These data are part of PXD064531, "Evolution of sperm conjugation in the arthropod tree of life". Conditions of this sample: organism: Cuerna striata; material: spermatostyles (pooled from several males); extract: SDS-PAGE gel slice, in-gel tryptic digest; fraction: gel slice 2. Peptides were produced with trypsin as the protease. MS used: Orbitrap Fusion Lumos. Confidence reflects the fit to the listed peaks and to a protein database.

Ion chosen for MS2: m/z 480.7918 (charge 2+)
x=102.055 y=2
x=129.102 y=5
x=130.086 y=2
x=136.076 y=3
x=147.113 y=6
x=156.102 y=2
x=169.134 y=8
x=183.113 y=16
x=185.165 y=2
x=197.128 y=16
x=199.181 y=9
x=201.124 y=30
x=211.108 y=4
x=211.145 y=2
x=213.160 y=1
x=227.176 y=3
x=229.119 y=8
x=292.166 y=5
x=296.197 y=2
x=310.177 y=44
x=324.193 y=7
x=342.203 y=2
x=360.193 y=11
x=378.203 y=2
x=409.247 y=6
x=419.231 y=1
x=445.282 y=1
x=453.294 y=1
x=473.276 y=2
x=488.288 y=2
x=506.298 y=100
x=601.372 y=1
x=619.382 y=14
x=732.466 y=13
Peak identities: 147.113 -> y1 +K; 310.177 -> y2 +Y; 409.247 -> y3 +V; 506.298 -> y4 +P; 619.382 -> y5 +I; 732.466 -> y6 +L; 229.119 -> b2 +EV; 342.203 -> b3 +L; 129.102 -> y1-H2O; 130.086 -> y1-NH3; 292.166 -> y2-H2O; 488.288 -> y4-H2O; 211.108 -> b2-H2O; 324.193 -> b3-H2O; 102.055 -> a1; 201.124 -> a2; 169.134 -> internal PV-CO; 185.165 -> internal VL-CO; 197.128 -> internal PV; 199.181 -> internal LI-CO; 211.145 -> internal IP; 213.160 -> internal VL; 227.176 -> internal LI; 360.193 -> internal PVY; 473.276 -> internal IPVY; 136.076 -> Y immonium
Top hit: EVLIPVYK (0.99)
Chemical formula: C47H77N9O12
Intensity explained: 92%
Bond coverage: 6 of 7
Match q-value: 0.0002
Precursor neutral mass: 959.569 Da
Order not shown by the fragments: E1-V2